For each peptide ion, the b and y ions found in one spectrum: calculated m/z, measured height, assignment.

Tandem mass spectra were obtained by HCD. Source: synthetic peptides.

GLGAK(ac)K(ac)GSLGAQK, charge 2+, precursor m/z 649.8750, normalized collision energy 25
147.113/140 y1
171.113/90 b2
228.134/100 b3
275.171/120 y2
299.171/240 b4
346.208/70 y3
403.230/340 y4
469.277/350 b5
500.793/400 y9^2+
516.314/110 y5
536.311/250 y10^2+
564.822/809 y11^2+
603.346/120 y6
621.364/120 y12^2+
639.382/400 b6
660.367/999 y7
696.404/50 b7
783.436/40 b8
830.473/749 y8
896.520/100 b9
953.541/40 b10
1000.579/360 y9
1024.579/80 b11
1071.616/50 y10
1128.637/190 y11
1152.637/90 b12

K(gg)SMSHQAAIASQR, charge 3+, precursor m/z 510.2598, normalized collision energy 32
175.119/90 y1
287.669/40 y5^2+
303.178/40 y2
330.177/30 b2
343.158/40 b5^2+
390.210/280 y3
407.187/290 b6^2+
422.735/20 y8^2+
442.706/270 b7^2+
461.247/999 y4
478.224/210 b8^2+
491.265/480 y9^2+
534.781/150 y10^2+
548.250/30 b4
570.285/20 b10^2+
574.331/729 y5
600.301/230 y11^2+
643.817/539 y12^2+
645.368/809 y6
685.309/220 b5
716.405/859 y7
813.367/20 b6
844.464/270 y8
884.404/20 b7
955.441/70 b8
981.522/30 y9
1068.554/30 y10

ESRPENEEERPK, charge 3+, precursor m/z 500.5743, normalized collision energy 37
147.113/77 y1
200.637/38 y3^2+
217.082/26 b2
244.166/269 y2
265.158/38 y4^2+
329.680/26 y5^2+
357.164/26 b6^2+
373.183/218 b3
400.267/307 y3
470.236/102 b4
529.309/999 y4
564.270/102 y9^2+
599.278/359 b5
628.779/90 b10^2+
642.321/141 y10^2+
658.352/819 y5
677.305/307 b11^2+
685.837/320 y11^2+
713.321/423 b6
787.394/282 y6
842.364/179 b7
901.437/90 y7
971.406/26 b8
1030.480/26 y8
1100.449/26 b9
1127.533/38 y9

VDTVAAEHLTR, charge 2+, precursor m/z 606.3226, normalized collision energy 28
175.119/50 y1
215.103/200 b2
276.167/90 y2
316.150/390 b3
363.698/30 y6^2+
389.251/80 y3
399.217/170 y7^2+
415.219/70 b4
448.751/150 y8^2+
486.256/50 b5
499.275/490 y9^2+
526.310/220 y4
556.788/270 y10^2+
557.293/140 b6
655.352/250 y5
686.336/10 b7
726.389/519 y6
797.426/999 y7
823.394/30 b8
896.495/190 y8
936.479/30 b9
997.543/150 y9
1037.526/20 b10
1112.569/70 y10

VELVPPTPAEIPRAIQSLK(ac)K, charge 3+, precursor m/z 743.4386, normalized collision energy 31
147.113/20 y1
229.118/240 b2
317.218/30 y2
342.202/230 b3
441.271/30 b4
736.424/10 b7
746.946/90 y13^2+
797.470/20 y14^2+
845.996/110 y15^2+
894.523/999 y16^2+
944.057/20 y17^2+
1082.668/10 y9
1492.885/40 y13

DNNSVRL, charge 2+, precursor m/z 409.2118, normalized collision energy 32
132.102/210 y1
230.077/360 b2
288.203/689 y2
344.120/30 b3
387.271/430 y3
474.303/749 y4
588.346/999 y5
702.389/30 y6

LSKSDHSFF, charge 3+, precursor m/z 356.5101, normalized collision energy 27
166.086/999 y1
201.123/160 b2
313.155/120 y2
334.672/340 b6^2+
378.188/490 b7^2+
434.203/50 y7^2+
451.722/30 b8^2+
477.719/380 y8^2+
537.246/160 y4
668.336/110 b6
739.305/210 y6
755.368/170 b7